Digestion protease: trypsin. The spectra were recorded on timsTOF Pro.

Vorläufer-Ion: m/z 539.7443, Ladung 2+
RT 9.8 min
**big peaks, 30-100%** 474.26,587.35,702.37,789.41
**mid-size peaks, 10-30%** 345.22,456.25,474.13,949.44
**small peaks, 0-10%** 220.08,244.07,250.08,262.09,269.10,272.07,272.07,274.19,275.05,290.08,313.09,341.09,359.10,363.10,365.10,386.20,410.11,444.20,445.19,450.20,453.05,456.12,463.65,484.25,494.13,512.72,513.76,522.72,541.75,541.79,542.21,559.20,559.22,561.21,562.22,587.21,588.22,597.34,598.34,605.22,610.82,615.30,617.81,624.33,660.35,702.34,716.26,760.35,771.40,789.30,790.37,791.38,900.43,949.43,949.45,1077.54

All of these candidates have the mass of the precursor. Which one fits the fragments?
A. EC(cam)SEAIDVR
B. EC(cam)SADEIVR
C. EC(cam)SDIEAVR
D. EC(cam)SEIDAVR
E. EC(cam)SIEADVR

Result: C, EC(cam)SDIEAVR. Matched b and y ions by option: 5 for A, 5 for B, 8 for C, 6 for D and 5 for E.

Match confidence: very strong
Labelled peaks: 789.41 is y7 | 474.26 is y4 | 702.37 is y6 | 587.35 is y5 | 474.13 is b4-H2O | 345.22 is y3 | 949.44 is y8 | 456.25 is y4-H2O | 771.40 is y7-H2O | 359.10 is b3-H2O | 262.09 is a2 | 272.07 is b2-H2O | 445.19 is internal SDIE | 605.22 is b5 | 587.21 is b5-H2O | 716.26 is b6-H2O | 290.08 is b2 | 386.20 is y7-H2O²⁺